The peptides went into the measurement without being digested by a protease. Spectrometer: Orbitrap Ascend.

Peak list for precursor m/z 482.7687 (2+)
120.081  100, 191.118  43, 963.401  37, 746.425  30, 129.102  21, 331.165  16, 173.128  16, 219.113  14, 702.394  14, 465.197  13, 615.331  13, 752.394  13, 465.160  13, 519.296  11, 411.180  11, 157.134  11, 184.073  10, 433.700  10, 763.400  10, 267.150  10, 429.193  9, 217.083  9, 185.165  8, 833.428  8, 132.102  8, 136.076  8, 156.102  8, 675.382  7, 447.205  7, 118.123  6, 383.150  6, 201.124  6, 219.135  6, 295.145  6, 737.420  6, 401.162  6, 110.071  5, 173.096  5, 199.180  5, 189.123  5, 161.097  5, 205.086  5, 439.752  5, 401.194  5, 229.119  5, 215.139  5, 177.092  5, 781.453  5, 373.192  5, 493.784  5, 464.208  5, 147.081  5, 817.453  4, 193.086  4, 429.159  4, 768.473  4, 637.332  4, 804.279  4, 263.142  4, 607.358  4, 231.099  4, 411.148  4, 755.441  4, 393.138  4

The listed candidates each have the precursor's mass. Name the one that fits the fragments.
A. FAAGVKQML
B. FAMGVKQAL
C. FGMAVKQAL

A, sequence FAAGVKQML. Ion types: b and y; matched: 9 for A, 5 for B and 3 for C.

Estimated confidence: almost certain, 99%
Fragment ions: 120.08 (Imm-F) | 191.12 (a2) | 746.43 (y7) | 219.11 (b2) | 702.39 (b7) | 519.30 (y4) | 833.43 (b8) | 132.10 (y1) | 675.38 (y6) | 373.19 (y3-H2O) | 817.45 (y8) | 263.14 (y2)